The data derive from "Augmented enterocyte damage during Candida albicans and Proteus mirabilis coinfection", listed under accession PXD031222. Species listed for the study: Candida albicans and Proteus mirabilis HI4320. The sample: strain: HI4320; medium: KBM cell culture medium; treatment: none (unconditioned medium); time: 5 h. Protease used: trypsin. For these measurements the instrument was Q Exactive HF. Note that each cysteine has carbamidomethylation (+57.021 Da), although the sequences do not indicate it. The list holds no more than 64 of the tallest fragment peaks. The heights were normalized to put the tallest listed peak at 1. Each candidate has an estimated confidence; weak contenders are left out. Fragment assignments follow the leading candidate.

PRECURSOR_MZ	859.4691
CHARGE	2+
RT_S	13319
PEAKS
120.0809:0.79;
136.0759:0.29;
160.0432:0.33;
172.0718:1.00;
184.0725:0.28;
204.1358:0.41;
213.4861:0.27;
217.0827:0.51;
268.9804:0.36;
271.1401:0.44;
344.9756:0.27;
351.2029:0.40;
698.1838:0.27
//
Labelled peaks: 204.1358: y2+ +GK, 351.2029: y3+ +F, 172.0718: b2+ +GN, 271.1401: b3+ +V, 120.0809: imm F
Likeliest peptide: GNVVDMAVGVIIGAAFGK (toss-up, 60%)
Measured neutral mass: 1716.924 Da